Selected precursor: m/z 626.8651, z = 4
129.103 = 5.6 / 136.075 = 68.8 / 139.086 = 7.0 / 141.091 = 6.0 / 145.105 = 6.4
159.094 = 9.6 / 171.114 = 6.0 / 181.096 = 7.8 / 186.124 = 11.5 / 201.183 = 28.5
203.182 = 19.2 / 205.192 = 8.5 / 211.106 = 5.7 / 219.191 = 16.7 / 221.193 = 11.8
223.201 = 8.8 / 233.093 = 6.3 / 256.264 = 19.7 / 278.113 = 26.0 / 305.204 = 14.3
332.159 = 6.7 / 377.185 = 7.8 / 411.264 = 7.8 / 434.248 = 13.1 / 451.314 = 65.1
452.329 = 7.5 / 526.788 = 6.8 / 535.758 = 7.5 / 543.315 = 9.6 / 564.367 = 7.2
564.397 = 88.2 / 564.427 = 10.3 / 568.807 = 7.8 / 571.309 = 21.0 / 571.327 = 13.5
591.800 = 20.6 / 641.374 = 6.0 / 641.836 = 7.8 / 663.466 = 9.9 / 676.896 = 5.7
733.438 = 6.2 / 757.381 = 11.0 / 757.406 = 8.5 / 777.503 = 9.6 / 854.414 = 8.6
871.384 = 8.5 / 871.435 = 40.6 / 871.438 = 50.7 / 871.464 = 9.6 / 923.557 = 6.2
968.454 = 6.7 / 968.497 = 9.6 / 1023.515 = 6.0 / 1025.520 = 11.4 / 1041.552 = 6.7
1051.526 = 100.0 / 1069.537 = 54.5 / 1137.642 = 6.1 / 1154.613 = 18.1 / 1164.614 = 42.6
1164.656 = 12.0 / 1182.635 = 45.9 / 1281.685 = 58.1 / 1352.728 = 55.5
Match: [+304.2054]-EHWNPTIVALVYNVLK[+304.2054]
Confidence in the match: 0.99
Molecular formula: C104[13C]14H186N28[15N]2O29
Backbone bonds with an ion: 13 of 15
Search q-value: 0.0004
Taxon: Felis catus
Order taken from the database: L10-Y12
Peaks accounted for:
451.314 → y1
564.397 → y2
663.466 → y3
777.503 → y4
434.248 → b1
571.309 → b2
757.406 → b3
871.435 → b4
968.497 → b5
1069.537 → b6
1182.635 → b7
1281.685 → b8
1352.728 → b9
923.557 → y5-NH3
854.414 → b4-NH3
1051.526 → b6-H2O
1164.614 → b7-H2O
543.315 → a2
171.114 → internal VA
278.113 → internal YN
136.075 → Imm-Y
159.094 → Imm-W

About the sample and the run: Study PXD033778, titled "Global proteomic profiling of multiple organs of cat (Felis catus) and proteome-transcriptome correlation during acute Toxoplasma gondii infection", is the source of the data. The sample was taken from Felis catus. Sample details: time: 7 days post-infection. Protease used: trypsin. Data acquired on TripleTOF 5600.